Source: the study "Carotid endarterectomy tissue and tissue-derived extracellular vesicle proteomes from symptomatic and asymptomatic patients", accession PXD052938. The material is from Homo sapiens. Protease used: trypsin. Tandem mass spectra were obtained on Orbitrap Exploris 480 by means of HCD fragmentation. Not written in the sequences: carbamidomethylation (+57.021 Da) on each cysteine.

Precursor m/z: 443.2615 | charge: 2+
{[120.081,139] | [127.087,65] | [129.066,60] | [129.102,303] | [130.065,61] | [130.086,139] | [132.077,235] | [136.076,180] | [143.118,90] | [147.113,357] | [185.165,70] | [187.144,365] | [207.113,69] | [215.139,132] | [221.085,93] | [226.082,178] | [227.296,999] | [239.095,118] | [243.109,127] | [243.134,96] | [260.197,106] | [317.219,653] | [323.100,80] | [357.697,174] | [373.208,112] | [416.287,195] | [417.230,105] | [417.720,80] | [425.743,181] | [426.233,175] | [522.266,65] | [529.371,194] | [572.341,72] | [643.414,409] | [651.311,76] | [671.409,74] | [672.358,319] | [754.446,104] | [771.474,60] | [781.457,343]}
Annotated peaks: 147.113 y1, 260.197 y2, 317.219 y3, 416.287 y4, 529.371 y5, 643.414 y6, 771.474 y7, 243.109 b2, 129.102 y1-H2O, 130.086 y1-NH3, 754.446 y7-NH3, 226.082 b2-NH3
Match: NQNLVGLK [firm, 99%]
Calculated monoisotopic mass: 884.5080 Da
Matched intensity: 38%
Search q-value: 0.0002
Protein: Inositol 1,4,5-triphosphate receptor associated 1 (IRAG1, Q9Y6F6)
Protein positions: 455-462
Precursor neutral mass: 884.508 Da
Residues whose order the peaks leave open: none